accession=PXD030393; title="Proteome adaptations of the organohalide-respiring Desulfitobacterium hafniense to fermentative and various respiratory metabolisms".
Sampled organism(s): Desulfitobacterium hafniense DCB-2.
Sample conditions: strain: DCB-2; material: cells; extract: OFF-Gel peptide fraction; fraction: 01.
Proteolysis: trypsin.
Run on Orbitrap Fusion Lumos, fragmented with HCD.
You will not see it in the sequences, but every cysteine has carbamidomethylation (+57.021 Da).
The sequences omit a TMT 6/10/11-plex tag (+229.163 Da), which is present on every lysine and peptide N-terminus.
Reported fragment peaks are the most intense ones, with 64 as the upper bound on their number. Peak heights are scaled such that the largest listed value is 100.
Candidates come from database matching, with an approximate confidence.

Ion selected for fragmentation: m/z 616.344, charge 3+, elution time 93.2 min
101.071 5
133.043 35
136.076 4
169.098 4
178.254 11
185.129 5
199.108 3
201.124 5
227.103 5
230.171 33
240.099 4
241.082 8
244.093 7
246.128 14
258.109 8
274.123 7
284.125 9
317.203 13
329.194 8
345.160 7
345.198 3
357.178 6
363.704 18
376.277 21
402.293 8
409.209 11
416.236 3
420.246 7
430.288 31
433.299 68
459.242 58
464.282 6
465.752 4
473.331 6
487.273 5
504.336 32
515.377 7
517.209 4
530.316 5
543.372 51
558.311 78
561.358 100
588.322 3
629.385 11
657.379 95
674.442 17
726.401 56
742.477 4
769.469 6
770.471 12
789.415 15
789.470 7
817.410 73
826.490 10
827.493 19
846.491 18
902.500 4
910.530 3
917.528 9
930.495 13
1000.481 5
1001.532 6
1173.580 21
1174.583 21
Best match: GGDVVCLAGDLGAGK
Confidence: confident
Modified residues: only the fixed ones
Formula: C73[13C]8H137N19[15N]2O25S
Theoretical neutral mass: 1846.0024 Da
Share of listed intensity explained: 68%
Bonds covered: 12 of 14
From protein: tRNA threonylcarbamoyladenosine biosynthesis protein TsaE (Dhaf_1390, B8G2C8)
Location: 26-40
Observed mass: 1846.010 Da
Peak assignments: y1 = 376.277 | y2 = 433.299 | y3 = 504.336 | y4 = 561.358 | y5 = 674.442 | y6 = 789.470 | y7 = 846.491 | y8 = 917.528 | b3 = 459.242 | b4 = 558.311 | b5 = 657.379 | b6 = 817.410 | b7 = 930.495 | b8 = 1001.532 | b10 = 1173.580 | a4 = 530.316 | a5 = 629.385 | a6 = 789.415 | a7 = 902.500 | internal LA = 185.129 | internal AGD = 244.093 | internal CL-CO = 246.128 | internal CL = 274.123 | internal CLA = 345.160 | internal LAGD = 357.178 | Imm-C(cam) = 133.043 | whole tag = 230.171 | b10 isotope = 1174.583